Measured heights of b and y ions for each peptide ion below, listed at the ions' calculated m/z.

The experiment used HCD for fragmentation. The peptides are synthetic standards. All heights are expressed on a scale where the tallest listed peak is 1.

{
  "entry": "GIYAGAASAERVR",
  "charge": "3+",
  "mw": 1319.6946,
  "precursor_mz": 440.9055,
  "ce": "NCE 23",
  "peaks": [[171.113,0.100,"b2"],[175.119,0.010,"y1"],[334.176,0.080,"b3"],[394.722,0.030,"y7++"],[405.213,0.020,"b4"],[430.241,0.030,"y8++"],[458.752,0.600,"y9++"],[494.270,0.540,"y10++"],[575.802,1.000,"y11++"]]
}

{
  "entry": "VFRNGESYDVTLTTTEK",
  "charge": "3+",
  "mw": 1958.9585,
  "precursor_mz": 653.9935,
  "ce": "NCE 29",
  "peaks": [[147.113,0.158,"y1"],[377.203,0.158,"y3"],[403.245,0.053,"b3"],[478.251,0.211,"y4"],[534.741,0.368,"b9++"],[579.298,0.579,"y5"],[584.275,0.211,"b10++"],[634.799,0.105,"b11++"],[692.383,0.526,"y6"],[703.352,0.316,"b6"],[790.384,0.316,"b7"],[793.430,1.000,"y7"],[842.912,0.105,"b15++"],[857.418,0.105,"y15++"],[892.499,0.263,"y8"],[907.434,0.105,"b16++"],[930.952,0.053,"y16++"],[953.448,0.105,"b8"],[1007.526,0.316,"y9"],[1068.474,0.684,"b9"],[1167.543,0.105,"b10"],[1268.591,0.053,"b11"]]
}

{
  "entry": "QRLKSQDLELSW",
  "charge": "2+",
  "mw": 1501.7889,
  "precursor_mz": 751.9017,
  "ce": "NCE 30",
  "peaks": [[205.097,0.660,"y1"],[285.167,0.160,"b2"],[292.129,1.000,"y2"],[371.222,0.100,"b6++"],[398.251,0.110,"b3"],[405.213,0.100,"y3"],[428.735,0.180,"b7++"],[485.277,0.240,"b8++"],[526.346,0.200,"b4"],[534.256,0.040,"y4"],[549.799,0.620,"b9++"],[606.341,0.660,"b10++"],[613.378,0.080,"b5"],[647.340,0.030,"y5"],[649.857,0.440,"b11++"],[741.437,0.130,"b6"],[856.464,0.270,"b7"],[969.548,0.150,"b8"],[1098.590,0.390,"b9"],[1211.674,0.220,"b10"],[1298.706,0.070,"b11"]]
}

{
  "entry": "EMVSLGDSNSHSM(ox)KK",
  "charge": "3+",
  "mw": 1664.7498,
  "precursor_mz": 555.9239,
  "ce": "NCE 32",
  "peaks": [[147.113,0.090,"y1"],[261.090,0.270,"b2"],[275.208,0.040,"y2"],[360.159,0.020,"b3"],[367.187,0.010,"y6++"],[422.243,0.020,"y3"],[424.208,0.030,"y7++"],[467.724,0.220,"y8++"],[509.275,0.100,"y4"],[525.238,0.110,"y9++"],[553.748,1.000,"y10++"],[610.290,0.460,"y11++"],[646.334,0.080,"y5"],[653.806,0.970,"y12++"],[703.341,0.280,"y13++"],[733.366,0.060,"y6"],[768.861,0.020,"y14++"],[847.409,0.040,"y7"],[934.441,0.070,"y8"],[1049.468,0.030,"y9"],[1106.490,0.140,"y10"]]
}

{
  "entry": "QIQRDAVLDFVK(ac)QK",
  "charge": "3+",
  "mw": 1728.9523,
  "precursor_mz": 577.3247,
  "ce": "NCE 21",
  "peaks": [[147.113,0.070,"y1"],[242.150,0.050,"b2"],[272.676,0.010,"y4++"],[275.171,0.060,"y2"],[346.211,0.110,"y5++"],[356.690,0.250,"b6++"],[403.724,0.100,"y6++"],[406.225,0.430,"b7++"],[445.277,0.340,"y3"],[460.266,0.430,"y7++"],[462.767,0.240,"b8++"],[509.800,0.020,"y8++"],[520.280,0.430,"b9++"],[544.345,0.340,"y4"],[593.814,0.170,"b10++"],[643.349,0.070,"b11++"],[680.883,0.040,"y11++"],[691.414,0.410,"y5"],[712.374,0.240,"b6"],[728.401,0.050,"b12++"],[744.912,0.310,"y12++"],[792.431,0.050,"b13++"],[801.454,0.040,"y13++"],[806.441,1.000,"y6"],[811.442,0.550,"b7"],[919.525,0.630,"y7"],[924.526,0.070,"b8"],[1018.593,0.050,"y8"],[1039.553,0.100,"b9"],[1186.621,0.010,"b10"],[1285.690,0.020,"b11"]]
}

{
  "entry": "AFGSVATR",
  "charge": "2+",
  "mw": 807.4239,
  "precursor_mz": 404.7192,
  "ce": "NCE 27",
  "peaks": [[175.119,0.030,"y1"],[219.113,0.180,"b2"],[276.134,0.030,"b3"],[276.167,0.020,"y2"],[347.204,0.110,"y3"],[369.201,0.040,"y7++"],[446.272,0.090,"y4"],[533.304,0.110,"y5"],[590.326,1.000,"y6"],[737.394,0.030,"y7"]]
}

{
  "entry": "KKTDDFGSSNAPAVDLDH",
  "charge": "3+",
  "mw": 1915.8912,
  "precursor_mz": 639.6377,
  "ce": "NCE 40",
  "peaks": [[129.102,0.310,"b2++"],[156.077,1.000,"y1"],[257.197,0.070,"b2"],[271.104,0.540,"y2"],[358.245,0.020,"b3"],[383.690,0.210,"y7++"],[384.188,0.350,"y3"],[396.698,0.010,"b7++"],[440.214,0.010,"b8++"],[473.272,0.040,"b4"],[499.215,0.320,"y4"],[540.751,0.020,"b10++"],[576.270,0.020,"b11++"],[588.299,0.090,"b5"],[598.283,0.270,"y5"],[669.320,0.260,"y6"],[735.367,0.060,"b6"],[766.373,0.290,"y7"],[767.363,0.090,"b15++"],[792.389,0.060,"b7"],[837.410,0.040,"y8"],[879.421,0.050,"b8"],[966.453,0.040,"b9"],[1080.496,0.040,"b10"],[1151.533,0.020,"b11"]]
}

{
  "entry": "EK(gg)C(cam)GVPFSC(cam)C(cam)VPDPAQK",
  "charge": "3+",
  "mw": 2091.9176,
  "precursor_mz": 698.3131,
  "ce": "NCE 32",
  "peaks": [[147.113,0.150,"y1"],[275.171,0.080,"y2"],[328.174,0.090,"y6++"],[346.208,0.060,"y3"],[372.188,0.130,"b2"],[393.184,0.030,"b6++"],[443.261,1.000,"y4"],[510.234,0.030,"b8++"],[532.218,0.040,"b3"],[558.288,0.080,"y5"],[655.341,0.850,"y6"],[688.308,0.270,"b5"],[703.316,0.060,"y12++"],[754.409,0.130,"y7"],[914.440,0.160,"y8"],[932.429,0.070,"b7"],[1019.461,0.060,"b8"],[1074.471,0.050,"y9"],[1161.503,0.090,"y10"]]
}

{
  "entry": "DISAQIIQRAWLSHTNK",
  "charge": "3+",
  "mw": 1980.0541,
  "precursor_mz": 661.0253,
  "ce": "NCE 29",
  "peaks": [[131.081,0.010,"y2++"],[147.113,0.020,"y1"],[229.118,0.200,"b2"],[261.156,0.040,"y2"],[316.150,0.050,"b3"],[362.203,0.040,"y3"],[387.187,0.010,"b4"],[499.262,0.030,"y4"],[513.291,0.020,"b9++"],[515.246,0.030,"b5"],[556.802,0.030,"y9++"],[586.294,0.070,"y5"],[620.831,0.070,"y10++"],[628.330,0.020,"b6"],[677.373,0.160,"y11++"],[699.378,0.060,"y6"],[733.915,0.190,"y12++"],[797.944,0.210,"y13++"],[833.463,0.200,"y14++"],[869.473,0.040,"b8"],[876.979,1.000,"y15++"],[885.458,0.030,"y7"],[956.495,0.010,"y8"],[1096.611,0.020,"b10"]]
}

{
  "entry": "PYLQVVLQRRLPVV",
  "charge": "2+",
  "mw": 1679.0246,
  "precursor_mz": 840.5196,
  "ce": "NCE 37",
  "peaks": [[217.155,0.070,"y2"],[261.123,1.000,"b2"],[314.207,0.110,"y3"],[374.207,0.310,"b3"],[502.266,0.420,"b4"],[540.356,0.060,"y9++"],[583.393,0.070,"y5"],[601.334,0.210,"b5"],[627.378,0.260,"b10++"],[700.403,0.080,"b6"],[710.462,0.110,"y12++"],[781.980,0.080,"b13++"],[791.993,0.060,"y13++"],[980.636,0.050,"y8"],[1079.705,0.070,"y9"],[1419.916,0.050,"y12"]]
}